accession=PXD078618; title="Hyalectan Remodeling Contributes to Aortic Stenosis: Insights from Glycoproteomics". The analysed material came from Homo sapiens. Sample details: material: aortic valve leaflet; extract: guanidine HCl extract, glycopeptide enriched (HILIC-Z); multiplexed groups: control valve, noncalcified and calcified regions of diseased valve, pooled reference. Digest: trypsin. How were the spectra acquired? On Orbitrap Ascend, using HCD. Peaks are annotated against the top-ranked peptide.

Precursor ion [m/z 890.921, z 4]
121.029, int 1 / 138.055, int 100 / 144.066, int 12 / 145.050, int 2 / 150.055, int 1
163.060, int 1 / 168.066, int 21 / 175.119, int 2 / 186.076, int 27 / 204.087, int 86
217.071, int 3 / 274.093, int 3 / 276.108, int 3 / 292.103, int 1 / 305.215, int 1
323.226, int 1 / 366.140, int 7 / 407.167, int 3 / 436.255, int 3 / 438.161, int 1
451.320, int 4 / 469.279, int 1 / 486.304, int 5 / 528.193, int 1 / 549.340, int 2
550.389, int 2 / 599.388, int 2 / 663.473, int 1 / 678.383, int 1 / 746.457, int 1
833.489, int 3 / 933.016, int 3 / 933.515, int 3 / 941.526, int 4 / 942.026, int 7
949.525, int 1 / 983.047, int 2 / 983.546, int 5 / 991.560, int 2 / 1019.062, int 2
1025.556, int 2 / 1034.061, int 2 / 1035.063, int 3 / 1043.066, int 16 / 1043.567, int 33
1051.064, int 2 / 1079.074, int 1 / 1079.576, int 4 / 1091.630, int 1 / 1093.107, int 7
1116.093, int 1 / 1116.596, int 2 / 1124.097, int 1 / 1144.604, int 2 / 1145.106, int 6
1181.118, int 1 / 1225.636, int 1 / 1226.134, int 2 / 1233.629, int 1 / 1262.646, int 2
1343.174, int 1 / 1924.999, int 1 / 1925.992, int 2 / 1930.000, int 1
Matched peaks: y1 +R = 175.119, y4 +PTL = 486.304, y5 +L = 599.388, y6 +F = 746.457, y7 +S = 833.489, b1 +[+304.2071]-M = 436.255, b2 +I = 549.340, b3 +E = 678.383, y4-NH3 = 469.279, HexNAc fragment oxonium = 138.055, HexNAc fragment oxonium = 144.066, HexNAc-2H2O oxonium = 168.066, HexNAc-H2O oxonium = 186.076, HexNAc oxonium = 204.087, NeuAc-H2O oxonium = 274.093, NeuAc oxonium = 292.103, HexHexNAc oxonium = 366.140, Hex2HexNAc oxonium = 528.193, Y0^2+ = 941.526, Y1^2+ = 1043.066, Y1+Fuc^2+ = 1116.093, Y2^2+ = 1144.604, Y3^2+ = 1225.636, whole tag = 305.215, Y0^2+ M+1 = 942.026, Y1^2+ M+1 = 1043.567, Y1+Fuc^2+ M+1 = 1116.596, Y2^2+ M+1 = 1145.106, Y3^2+ M+1 = 1226.134
Best candidate: [+304.2071]-MIENGSLSFLPTLR, glycosylated (about 1679 Da of glycan, composition uncertain)
Confidence: 90%